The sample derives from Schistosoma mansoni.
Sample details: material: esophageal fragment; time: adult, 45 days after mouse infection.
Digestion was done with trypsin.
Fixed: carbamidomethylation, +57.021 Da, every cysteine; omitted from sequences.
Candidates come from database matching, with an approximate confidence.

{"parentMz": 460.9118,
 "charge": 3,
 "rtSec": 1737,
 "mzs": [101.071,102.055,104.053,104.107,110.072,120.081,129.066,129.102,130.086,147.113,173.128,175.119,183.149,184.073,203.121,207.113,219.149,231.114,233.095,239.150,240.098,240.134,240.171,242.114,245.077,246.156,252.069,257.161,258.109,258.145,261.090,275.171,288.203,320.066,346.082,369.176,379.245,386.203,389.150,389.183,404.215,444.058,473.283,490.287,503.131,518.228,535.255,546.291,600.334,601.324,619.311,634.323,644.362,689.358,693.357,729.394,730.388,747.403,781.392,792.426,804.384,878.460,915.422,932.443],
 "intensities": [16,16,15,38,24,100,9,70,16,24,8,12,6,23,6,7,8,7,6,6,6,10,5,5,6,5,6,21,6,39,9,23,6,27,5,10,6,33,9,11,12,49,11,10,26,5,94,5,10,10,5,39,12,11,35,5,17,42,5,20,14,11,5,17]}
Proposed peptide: KKVDEFVMEQK (prob. 99%)
Modified residues: none
Molecular formula: C61H101N15O19S
Share of listed intensity explained: 57%
Bond coverage: 7 of 10
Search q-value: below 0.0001
Neutral mass: 1379.714 Da
Matched peaks: 101.071 immonium Q | 102.055 immonium E | 104.053 immonium M | 120.081 immonium F | 129.102 b2++ | 130.086 y1-NH3+ | 147.113 y1+ | 203.121 VM-CO internal | 231.114 VM internal | 233.095 ME-CO internal | 240.098 EQ-H2O internal | 240.171 b2-NH3+ | 245.077 DE internal | 257.161 y2-H2O+ | 258.109 EQ internal | 258.145 y2-NH3+ | 261.090 ME internal | 275.171 y2+ | 386.203 y3-H2O+ | 389.150 MEQ internal | 404.215 y3+ | 518.228 y4-NH3+ | 535.255 y4+ | 600.334 b5+ | 634.323 y5+ | 729.394 b6-H2O+ | 747.403 b6+ | 781.392 y6+